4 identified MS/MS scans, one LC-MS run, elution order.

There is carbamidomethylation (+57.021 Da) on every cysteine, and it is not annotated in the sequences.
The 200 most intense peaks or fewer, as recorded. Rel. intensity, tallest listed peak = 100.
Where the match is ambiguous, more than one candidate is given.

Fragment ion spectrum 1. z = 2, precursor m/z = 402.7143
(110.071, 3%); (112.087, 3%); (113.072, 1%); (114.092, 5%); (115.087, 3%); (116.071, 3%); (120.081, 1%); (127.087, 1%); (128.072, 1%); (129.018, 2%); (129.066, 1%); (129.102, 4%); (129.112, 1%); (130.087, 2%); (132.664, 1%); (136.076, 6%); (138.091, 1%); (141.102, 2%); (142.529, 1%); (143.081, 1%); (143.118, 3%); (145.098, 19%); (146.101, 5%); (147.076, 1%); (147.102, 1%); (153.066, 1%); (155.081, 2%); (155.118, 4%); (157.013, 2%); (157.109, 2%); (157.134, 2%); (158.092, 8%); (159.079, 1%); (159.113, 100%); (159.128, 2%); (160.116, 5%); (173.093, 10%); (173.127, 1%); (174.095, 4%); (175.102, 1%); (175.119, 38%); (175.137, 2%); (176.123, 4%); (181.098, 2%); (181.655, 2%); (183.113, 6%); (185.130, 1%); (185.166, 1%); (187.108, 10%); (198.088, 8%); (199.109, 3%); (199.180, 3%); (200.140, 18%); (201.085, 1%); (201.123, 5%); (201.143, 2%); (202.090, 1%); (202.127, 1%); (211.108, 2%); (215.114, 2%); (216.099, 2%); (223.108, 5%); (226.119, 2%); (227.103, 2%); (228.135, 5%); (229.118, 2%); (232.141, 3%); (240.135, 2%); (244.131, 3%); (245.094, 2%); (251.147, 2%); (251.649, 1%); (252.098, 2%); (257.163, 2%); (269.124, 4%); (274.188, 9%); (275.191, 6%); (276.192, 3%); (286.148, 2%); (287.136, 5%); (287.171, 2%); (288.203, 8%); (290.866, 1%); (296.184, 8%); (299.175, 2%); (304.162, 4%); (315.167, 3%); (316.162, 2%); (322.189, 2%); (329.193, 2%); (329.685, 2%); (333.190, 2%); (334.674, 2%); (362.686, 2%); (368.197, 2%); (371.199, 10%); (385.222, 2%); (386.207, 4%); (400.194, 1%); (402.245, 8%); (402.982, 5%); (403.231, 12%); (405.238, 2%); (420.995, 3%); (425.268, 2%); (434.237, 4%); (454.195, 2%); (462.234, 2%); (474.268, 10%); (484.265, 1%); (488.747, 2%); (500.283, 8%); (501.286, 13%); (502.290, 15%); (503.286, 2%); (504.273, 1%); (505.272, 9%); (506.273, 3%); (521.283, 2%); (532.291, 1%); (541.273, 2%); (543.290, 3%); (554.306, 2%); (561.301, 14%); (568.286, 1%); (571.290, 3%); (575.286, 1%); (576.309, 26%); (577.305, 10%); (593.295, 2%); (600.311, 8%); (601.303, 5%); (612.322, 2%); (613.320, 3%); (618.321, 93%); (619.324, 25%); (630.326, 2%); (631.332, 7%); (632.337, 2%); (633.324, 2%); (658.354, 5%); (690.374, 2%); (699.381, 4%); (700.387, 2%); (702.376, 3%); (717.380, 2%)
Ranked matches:
1. SVGSAVER 99%
PTMs: none
Theoretical neutral mass: 803.4137 Da
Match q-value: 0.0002
Protein: Ribonuclease P protein component (rnpA, P9WGZ3)
Protein positions: 50-57
Order not fixed by the main ion series: S1-V2, A5-V6
Ion assignments: 112.087 -> immonium R-NH3; 129.112 -> immonium R; 157.109 -> y1-H2O+; 158.092 -> y1-NH3+; 159.113 -> a2+; 160.116 -> a2+ M+1; 175.119 -> y1+; 176.123 -> y1+ M+1; 187.108 -> b2+; 198.088 -> int GSA-H2O; 201.123 -> int VE-CO; 202.127 -> int VE-CO M+1; 211.108 -> int VE-H2O; 216.099 -> int GSA; 226.119 -> b3-H2O+; 229.118 -> int VE; 244.131 -> b3+; 286.148 -> y2-H2O+; 287.136 -> y2-NH3+; 304.162 -> y2+; 315.167 -> int VGSA; 385.222 -> y3-H2O+; 386.207 -> y3-NH3+; 474.268 -> y4+; 543.290 -> y5-H2O+; 561.301 -> y5+; 600.311 -> y6-H2O+; 618.321 -> y6+; 619.324 -> y6+ M+1; 699.381 -> y7-H2O+; 700.387 -> y7-H2O+ M+1

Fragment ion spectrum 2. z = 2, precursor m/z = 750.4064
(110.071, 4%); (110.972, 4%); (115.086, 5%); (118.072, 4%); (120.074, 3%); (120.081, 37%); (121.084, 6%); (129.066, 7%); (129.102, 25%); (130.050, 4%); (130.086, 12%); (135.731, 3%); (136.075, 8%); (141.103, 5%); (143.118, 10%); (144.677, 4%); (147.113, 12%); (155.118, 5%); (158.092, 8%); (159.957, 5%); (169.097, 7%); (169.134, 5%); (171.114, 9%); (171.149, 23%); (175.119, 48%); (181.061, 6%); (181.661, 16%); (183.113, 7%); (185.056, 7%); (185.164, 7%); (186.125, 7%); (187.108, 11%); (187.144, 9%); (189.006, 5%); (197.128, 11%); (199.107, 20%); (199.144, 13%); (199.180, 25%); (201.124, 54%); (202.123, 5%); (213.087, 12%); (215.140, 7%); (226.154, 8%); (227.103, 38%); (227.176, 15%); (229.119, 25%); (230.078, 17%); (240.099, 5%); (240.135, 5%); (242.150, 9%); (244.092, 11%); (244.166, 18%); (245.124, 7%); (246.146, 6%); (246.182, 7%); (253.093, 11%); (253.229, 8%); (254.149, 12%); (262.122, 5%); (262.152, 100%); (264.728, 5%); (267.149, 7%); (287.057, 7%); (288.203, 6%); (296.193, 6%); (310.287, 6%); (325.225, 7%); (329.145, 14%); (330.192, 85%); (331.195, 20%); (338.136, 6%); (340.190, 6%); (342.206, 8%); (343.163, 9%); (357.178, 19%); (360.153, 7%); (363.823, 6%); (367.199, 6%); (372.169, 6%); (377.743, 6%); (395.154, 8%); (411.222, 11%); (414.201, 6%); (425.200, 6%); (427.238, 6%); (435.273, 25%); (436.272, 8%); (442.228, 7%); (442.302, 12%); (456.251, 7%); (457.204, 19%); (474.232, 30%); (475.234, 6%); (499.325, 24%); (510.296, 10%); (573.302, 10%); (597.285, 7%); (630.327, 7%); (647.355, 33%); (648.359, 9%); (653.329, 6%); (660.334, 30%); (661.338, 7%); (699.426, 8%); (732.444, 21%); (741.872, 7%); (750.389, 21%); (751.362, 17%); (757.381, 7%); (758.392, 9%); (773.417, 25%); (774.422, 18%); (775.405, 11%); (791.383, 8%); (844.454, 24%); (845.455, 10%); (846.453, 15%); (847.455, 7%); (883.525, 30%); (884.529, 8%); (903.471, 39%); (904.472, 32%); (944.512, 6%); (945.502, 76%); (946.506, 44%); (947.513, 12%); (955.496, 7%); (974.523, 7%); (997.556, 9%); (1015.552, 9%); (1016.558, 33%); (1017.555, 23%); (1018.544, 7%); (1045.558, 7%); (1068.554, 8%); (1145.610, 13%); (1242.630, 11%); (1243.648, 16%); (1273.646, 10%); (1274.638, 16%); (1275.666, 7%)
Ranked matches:
1. LLDNVTALSVPDSR 99%
PTMs: none
Theoretical neutral mass: 1498.7991 Da
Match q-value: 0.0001
Protein: Putative S-adenosyl-L-methionine-dependent methyltransferase Rv0726c (Rv0726c, P9WFI7)
Protein positions: 205-218
Order not fixed by the main ion series: P11-D12
Ion assignments: 158.092 -> y1-NH3+; 175.119 -> y1+; 199.180 -> a2+; 227.176 -> b2+; 245.124 -> y2-NH3+; 262.152 -> y2+; 329.145 -> int DNV; 342.206 -> b3+; 343.163 -> int LDN; 360.153 -> y3-NH3+; 442.228 -> int LDNV; 456.251 -> b4+; 457.204 -> y4-NH3+; 474.232 -> y4+; 475.234 -> y4+ M+1; 573.302 -> y5+; 660.334 -> y6+; 661.338 -> y6+ M+1; 773.417 -> y7+; 774.422 -> y7+ M+1; 844.454 -> y8+; 845.455 -> y8+ M+1; 945.502 -> y9+; 946.506 -> y9+ M+1; 947.513 -> y9+ M+2; 1273.646 -> y12+
Another precursor seems to contribute: GAEPELGAQPDFLR (2+), giving 129.066 -> b2+; 288.203 -> y2+; 435.273 -> y3+; 597.285 -> b6+; 647.355 -> y5+; 846.453 -> y7+; 903.471 -> y8+; 1016.558 -> y9+

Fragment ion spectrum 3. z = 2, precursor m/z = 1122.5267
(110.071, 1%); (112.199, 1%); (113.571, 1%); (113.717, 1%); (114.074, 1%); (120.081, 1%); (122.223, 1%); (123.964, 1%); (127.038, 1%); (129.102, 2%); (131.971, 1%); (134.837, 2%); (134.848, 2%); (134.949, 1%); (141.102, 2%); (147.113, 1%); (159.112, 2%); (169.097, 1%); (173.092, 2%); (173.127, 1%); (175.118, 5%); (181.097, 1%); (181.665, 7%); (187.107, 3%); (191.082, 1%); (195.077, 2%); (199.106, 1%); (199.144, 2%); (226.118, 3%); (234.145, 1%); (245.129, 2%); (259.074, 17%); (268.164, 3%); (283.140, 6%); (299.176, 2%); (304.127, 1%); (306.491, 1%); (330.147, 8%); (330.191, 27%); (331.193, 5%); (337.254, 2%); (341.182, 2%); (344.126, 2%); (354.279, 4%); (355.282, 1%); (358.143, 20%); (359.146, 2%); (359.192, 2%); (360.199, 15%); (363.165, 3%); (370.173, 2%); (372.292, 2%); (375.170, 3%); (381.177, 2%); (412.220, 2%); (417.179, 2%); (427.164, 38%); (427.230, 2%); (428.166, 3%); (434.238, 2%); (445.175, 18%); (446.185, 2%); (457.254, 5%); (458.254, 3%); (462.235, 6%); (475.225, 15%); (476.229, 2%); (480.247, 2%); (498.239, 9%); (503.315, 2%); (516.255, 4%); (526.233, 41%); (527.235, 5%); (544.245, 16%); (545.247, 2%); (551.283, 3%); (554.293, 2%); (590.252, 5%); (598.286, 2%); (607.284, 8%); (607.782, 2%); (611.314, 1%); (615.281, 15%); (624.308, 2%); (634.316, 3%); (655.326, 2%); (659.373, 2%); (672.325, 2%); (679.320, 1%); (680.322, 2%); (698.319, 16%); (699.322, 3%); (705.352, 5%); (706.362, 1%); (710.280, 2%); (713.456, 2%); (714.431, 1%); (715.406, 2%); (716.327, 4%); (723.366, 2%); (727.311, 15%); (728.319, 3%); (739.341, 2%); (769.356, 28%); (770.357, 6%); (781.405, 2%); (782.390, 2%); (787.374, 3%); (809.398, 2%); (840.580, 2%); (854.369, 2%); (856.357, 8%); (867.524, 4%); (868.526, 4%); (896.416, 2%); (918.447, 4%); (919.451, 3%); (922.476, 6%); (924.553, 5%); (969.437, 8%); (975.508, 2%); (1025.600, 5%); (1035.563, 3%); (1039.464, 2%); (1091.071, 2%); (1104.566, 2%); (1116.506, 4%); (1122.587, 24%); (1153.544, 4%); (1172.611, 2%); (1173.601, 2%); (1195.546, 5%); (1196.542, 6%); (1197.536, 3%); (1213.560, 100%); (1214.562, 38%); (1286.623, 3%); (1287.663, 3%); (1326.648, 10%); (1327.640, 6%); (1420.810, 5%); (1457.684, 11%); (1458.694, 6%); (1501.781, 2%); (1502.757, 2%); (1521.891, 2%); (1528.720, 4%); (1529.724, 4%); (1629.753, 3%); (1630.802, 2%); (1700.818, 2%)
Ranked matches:
1. (pyro)-QM(ox)VSVATAMIPFLEHDDANR 99%
PTMs: cyclisation to pyroglutamate on the N-terminus and oxidation on M2
Theoretical neutral mass: 2243.0351 Da
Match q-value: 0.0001
Protein: DNA-directed RNA polymerase subunit beta (rpoB, P9WGY9)
Protein positions: 585-604
Order not fixed by the main ion series: Q1-M2, A18-N19
Ion assignments: 110.071 -> immonium H; 120.081 -> immonium F; 159.112 -> int VS-CO; 169.097 -> int VS-H2O; 173.092 -> int AT; 175.118 -> y1+; 187.107 -> int VS; 195.077 -> b2-CH4SO+; 245.129 -> int PF; 259.074 -> b2+; 330.147 -> a3+; 358.143 -> b3+; 359.146 -> b3+ M+1; 359.192 -> int SVAT; 360.199 -> y3+; 375.170 -> int ATAM; 381.177 -> b4-CH4SO+; 417.179 -> a4+; 427.164 -> b4-H2O+; 428.166 -> b4-H2O+ M+1; 445.175 -> b4+; 475.225 -> y4+; 476.229 -> y4+ M+1; 480.247 -> b5-CH4SO+; 526.233 -> b5-H2O+; 527.235 -> b5-H2O+ M+1; 544.245 -> b5+; 545.247 -> b5+ M+1; 551.283 -> b6-CH4SO+; 590.252 -> y5+; 607.284 -> y10++; 607.782 -> y10++ M+1; 615.281 -> b6+; 698.319 -> b7-H2O+; 699.322 -> b7-H2O+ M+1; 710.280 -> y6-NH3+; 716.327 -> b7+; 723.366 -> b8-CH4SO+; 727.311 -> y6+; 728.319 -> y6+ M+1; 739.341 -> int PFLEHD; 769.356 -> b8-H2O+; 770.357 -> b8-H2O+ M+1; 856.357 -> y7+; 969.437 -> y8+; 1116.506 -> y9+; 1195.546 -> y10-H2O+; 1196.542 -> y10-NH3+; 1197.536 -> y10-NH3+ M+1; 1213.560 -> y10+; 1214.562 -> y10+ M+1; 1326.648 -> y11+; 1327.640 -> y11+ M+1; 1457.684 -> y12+; 1458.694 -> y12+ M+1; 1528.720 -> y13+; 1529.724 -> y13+ M+1; 1700.818 -> y15+

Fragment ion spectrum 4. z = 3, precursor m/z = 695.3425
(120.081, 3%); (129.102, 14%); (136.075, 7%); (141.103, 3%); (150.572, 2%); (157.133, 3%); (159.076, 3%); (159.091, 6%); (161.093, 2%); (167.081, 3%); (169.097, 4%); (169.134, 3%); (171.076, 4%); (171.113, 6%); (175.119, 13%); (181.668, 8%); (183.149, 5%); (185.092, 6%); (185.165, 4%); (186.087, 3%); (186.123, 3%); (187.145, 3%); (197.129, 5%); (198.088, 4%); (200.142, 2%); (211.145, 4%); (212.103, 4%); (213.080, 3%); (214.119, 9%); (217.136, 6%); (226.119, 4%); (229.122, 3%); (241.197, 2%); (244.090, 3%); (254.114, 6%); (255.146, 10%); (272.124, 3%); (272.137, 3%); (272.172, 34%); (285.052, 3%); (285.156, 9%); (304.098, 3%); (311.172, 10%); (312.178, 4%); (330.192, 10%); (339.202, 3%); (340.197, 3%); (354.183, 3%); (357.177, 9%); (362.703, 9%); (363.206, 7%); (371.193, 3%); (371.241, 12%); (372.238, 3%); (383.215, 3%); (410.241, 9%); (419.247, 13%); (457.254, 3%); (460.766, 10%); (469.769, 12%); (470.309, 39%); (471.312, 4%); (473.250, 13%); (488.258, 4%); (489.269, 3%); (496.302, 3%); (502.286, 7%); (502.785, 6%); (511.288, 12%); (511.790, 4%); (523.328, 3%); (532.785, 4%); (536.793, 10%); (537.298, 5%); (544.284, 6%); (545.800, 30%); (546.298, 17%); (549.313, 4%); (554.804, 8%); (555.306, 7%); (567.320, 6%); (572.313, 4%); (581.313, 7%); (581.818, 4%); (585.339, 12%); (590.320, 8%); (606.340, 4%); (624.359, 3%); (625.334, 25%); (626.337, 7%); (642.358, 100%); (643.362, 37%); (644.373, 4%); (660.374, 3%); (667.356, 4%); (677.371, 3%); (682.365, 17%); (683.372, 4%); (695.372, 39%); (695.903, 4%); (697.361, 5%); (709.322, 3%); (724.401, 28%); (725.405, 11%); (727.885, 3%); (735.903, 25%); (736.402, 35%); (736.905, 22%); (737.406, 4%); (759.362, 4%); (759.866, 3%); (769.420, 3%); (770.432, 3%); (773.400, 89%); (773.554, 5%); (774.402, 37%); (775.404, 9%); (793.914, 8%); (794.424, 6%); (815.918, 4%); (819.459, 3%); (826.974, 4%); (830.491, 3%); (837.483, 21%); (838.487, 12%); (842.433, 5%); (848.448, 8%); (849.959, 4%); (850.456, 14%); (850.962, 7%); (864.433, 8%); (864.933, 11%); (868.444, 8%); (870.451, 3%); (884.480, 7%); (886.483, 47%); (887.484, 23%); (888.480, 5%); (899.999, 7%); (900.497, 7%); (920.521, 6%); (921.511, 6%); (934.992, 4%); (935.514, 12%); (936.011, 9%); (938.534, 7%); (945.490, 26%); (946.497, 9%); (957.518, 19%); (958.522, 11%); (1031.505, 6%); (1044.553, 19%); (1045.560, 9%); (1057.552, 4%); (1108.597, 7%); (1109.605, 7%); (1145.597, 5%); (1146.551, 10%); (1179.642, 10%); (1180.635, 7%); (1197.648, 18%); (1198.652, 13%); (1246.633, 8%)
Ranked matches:
1. IGADPLGGASVDYWGEIAHR 90%
PTMs: none
Theoretical neutral mass: 2083.0123 Da
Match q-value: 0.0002
Protein: Probable phosphoglucomutase PgmA (Glucose phosphomutase) (PGM) (pgmA, I6Y2G3)
Protein positions: 229-248
Order not fixed by the main ion series: I1-G2, A3-D4, G7-V11, A18-H19
Ion assignments: 136.075 -> immonium Y; 159.091 -> immonium W; 171.113 -> b2+; 175.119 -> y1+; 357.177 -> b4+; 383.215 -> y3+; 496.302 -> y4+; 549.313 -> b6-H2O+; 567.320 -> b6+; 625.334 -> y5+; 626.337 -> y5+ M+1; 682.365 -> y6+; 683.372 -> y6+ M+1; 759.362 -> y14++; 759.866 -> y14++ M+1; 815.918 -> y15++; 864.433 -> y16++; 864.933 -> y16++ M+1; 868.444 -> y7+; 1031.505 -> y8+; 1146.551 -> y9+
Another precursor seems to contribute: DAKPNVVLTTSAIMGDVVPR (3+), giving 272.172 -> y2+; 371.241 -> y3+; 470.309 -> y4+; 585.339 -> y5+; 642.358 -> y6+; 724.401 -> b7+; 773.400 -> y7+; 837.483 -> b8+; 886.483 -> y8+; 938.534 -> b9+; 957.518 -> y9+; 1044.553 -> y10+; 1145.597 -> y11+; 1197.648 -> b12+

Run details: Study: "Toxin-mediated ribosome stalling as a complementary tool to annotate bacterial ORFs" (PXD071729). Sample: Mycobacterium tuberculosis H37Rv. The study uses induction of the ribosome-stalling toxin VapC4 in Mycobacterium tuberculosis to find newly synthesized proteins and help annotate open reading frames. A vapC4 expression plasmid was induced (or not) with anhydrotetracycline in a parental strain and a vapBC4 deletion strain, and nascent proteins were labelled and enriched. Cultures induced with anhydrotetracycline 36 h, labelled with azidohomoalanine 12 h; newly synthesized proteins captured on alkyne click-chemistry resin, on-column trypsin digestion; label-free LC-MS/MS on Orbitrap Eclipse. Digestion of the proteins employed trypsin. Measured on Orbitrap Eclipse.